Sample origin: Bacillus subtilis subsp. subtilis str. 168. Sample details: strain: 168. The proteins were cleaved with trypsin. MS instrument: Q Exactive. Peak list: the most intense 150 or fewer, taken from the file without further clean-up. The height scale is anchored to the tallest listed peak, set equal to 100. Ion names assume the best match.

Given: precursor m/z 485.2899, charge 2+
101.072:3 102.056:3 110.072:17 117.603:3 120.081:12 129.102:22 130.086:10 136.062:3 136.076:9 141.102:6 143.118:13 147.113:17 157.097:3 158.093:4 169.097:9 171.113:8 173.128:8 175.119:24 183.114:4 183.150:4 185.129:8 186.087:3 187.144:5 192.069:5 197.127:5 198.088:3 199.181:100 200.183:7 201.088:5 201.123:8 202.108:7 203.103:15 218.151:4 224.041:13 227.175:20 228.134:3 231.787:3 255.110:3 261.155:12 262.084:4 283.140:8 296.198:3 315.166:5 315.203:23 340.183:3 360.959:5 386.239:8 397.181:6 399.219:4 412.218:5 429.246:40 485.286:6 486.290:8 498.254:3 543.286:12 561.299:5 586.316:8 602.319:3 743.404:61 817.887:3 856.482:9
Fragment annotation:
129.102 → y1-H2O
130.086 → y1-NH3
141.102 → int. PA-CO
147.113 → y1
158.093 → int. AN-CO
169.097 → int. PA
173.128 → int. IS-CO
183.114 → int. IS-H2O
186.087 → int. AN
199.181 → a2
200.183 → a2 M+1
201.123 → int. IS
227.175 → b2
228.134 → int. IN
261.155 → y2
283.140 → int. NPA
296.198 → b3-H2O
315.166 → y3-NH3
397.181 → int. NPAN
412.218 → y4-NH3
429.246 → y4
485.286 → parent 2+
543.286 → y5
743.404 → y7
856.482 → y8
Putative peptide: IISINPANK (prob. 99%)
Modified residues: none | Monoisotopic mass: 968.5655 Da | Backbone bonds with an ion: 6 of 8 | Observed mass: 968.565 Da | Stretches of unproven order: S3-I4, P6-A7